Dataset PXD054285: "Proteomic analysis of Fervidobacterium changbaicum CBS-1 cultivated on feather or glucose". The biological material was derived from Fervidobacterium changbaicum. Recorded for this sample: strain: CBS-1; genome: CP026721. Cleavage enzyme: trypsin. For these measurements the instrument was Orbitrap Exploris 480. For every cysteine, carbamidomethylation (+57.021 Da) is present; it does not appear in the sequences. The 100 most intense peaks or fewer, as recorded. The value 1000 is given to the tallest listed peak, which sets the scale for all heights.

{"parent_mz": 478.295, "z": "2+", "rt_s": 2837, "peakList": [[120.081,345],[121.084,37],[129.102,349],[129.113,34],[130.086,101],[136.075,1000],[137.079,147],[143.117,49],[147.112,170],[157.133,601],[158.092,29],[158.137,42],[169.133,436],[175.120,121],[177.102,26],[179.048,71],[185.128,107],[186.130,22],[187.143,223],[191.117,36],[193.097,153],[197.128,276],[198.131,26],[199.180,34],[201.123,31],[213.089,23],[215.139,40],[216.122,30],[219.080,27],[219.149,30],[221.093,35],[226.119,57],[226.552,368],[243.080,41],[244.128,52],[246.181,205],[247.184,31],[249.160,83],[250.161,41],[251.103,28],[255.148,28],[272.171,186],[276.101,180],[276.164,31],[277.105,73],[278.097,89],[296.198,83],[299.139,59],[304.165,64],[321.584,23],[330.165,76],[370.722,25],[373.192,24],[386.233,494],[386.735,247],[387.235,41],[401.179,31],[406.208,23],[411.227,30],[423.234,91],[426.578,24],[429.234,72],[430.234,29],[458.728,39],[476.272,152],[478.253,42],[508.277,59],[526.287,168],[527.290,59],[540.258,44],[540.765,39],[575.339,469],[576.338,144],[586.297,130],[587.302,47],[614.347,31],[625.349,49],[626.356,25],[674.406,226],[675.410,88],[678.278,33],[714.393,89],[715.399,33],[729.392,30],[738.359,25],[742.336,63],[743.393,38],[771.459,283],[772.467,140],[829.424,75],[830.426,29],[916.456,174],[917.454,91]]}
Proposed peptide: AIPVVTEVK
Posterior probability: 0.99
Runners-up: none
Mods: none; Cleavages seen: 6 of 8; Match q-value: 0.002; Species: Fervidobacterium changbaicum; Measured neutral mass: 954.575 Da; Termini: one end was not made by the enzyme; Residues the ladder does not order: A1-I2, T6-E7
Interpreted peaks:
m/z 129.102: y1-18
m/z 130.086: y1-17
m/z 147.112: y1
m/z 157.133: a2
m/z 158.137: a2 iso1
m/z 185.128: b2
m/z 186.130: b2 iso1
m/z 246.181: y2
m/z 247.184: y2 iso1
m/z 296.198: internal-PVV
m/z 330.165: internal-VTE
m/z 386.233: y7(2+)
m/z 386.735: y7(2+) iso1
m/z 387.235: y7(2+) iso2
m/z 429.234: internal-VVTE
m/z 430.234: internal-VVTE iso1
m/z 476.272: y4
m/z 526.287: internal-PVVTE
m/z 527.290: internal-PVVTE iso1
m/z 575.339: y5
m/z 576.338: y5 iso1
m/z 625.349: internal-PVVTEV
m/z 626.356: internal-PVVTEV iso1
m/z 674.406: y6
m/z 675.410: y6 iso1
m/z 771.459: y7
m/z 772.467: y7 iso1